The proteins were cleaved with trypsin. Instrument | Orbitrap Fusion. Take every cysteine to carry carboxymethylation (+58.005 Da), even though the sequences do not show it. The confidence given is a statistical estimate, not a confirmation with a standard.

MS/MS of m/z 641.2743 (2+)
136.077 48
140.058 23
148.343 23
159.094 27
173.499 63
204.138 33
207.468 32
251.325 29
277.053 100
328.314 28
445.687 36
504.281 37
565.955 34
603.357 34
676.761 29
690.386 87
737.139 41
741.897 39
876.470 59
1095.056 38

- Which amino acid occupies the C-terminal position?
  Lysine, written K.

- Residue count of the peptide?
  11 residues long.

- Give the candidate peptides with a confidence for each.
  CDEWSVNSVGK [firm]

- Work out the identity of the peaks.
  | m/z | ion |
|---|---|
| 159.094 | immonium W |
| 204.138 | y2 |
| 277.053 | b2 |
| 504.281 | y5 |
| 603.357 | y6 |
| 690.386 | y7 |
| 876.470 | y8 |

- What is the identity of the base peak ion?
  m/z 277.053 is labelled b2, which refers to the first 2 residues (CD), charge 1+.

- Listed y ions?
  y2, y5, y6, y7 and y8.

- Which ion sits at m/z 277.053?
  It is b2 at m/z 277.053: the first 2 residues (CD), charge 1+.

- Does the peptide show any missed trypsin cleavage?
  None.